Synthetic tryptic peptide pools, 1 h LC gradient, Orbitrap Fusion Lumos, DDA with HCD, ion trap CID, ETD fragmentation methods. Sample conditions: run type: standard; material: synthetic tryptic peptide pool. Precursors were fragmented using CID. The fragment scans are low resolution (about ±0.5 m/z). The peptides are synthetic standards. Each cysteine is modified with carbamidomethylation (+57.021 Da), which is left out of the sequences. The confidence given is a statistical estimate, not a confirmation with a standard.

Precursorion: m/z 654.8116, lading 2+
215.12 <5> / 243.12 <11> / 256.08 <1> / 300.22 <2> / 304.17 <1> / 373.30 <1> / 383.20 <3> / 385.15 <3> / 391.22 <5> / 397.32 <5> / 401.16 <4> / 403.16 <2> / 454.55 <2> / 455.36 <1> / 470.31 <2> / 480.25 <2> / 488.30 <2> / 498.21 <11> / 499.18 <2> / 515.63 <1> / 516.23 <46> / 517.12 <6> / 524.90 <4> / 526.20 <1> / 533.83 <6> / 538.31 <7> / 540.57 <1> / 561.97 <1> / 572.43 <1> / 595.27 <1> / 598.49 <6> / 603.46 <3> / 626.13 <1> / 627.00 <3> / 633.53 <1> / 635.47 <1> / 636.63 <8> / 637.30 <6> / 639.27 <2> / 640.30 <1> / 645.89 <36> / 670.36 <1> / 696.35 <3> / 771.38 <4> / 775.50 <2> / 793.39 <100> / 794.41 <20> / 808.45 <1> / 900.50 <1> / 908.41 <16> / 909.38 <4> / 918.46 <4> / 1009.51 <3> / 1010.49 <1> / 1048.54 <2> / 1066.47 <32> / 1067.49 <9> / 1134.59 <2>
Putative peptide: LEGTDPGTFSER, probability 99%
Mods: none | Theoretical neutral mass: 1307.5994 Da | Mass error: +7.1 ppm | Explained intensity: 86% | Bonds covered: 10 of 11 | Order not fixed by the main ion series: E11-R12
Peak identities: 793.39 = y7; 516.23 = b5; 645.89 = precursor-H2O^2; 1066.47 = y10; 794.41 = y7+i; 908.41 = y8; 498.21 = b5-H2O; 243.12 = b2; 1067.49 = y10+i; 538.31 = y4; 533.83 = y10^2; 517.12 = b5+i; 598.49 = y11^2; 215.12 = a2; 397.32 = y7^2; 391.22 = y3; 771.38 = b8; 909.38 = y8+i; 918.46 = b9; 401.16 = b4; 696.35 = y6; 1009.51 = y9; 383.20 = b4-H2O; 639.27 = y5; 499.18 = b5-H2O+i; 1010.49 = y9+i; 670.36 = b7; 640.30 = y5+i; 304.17 = y2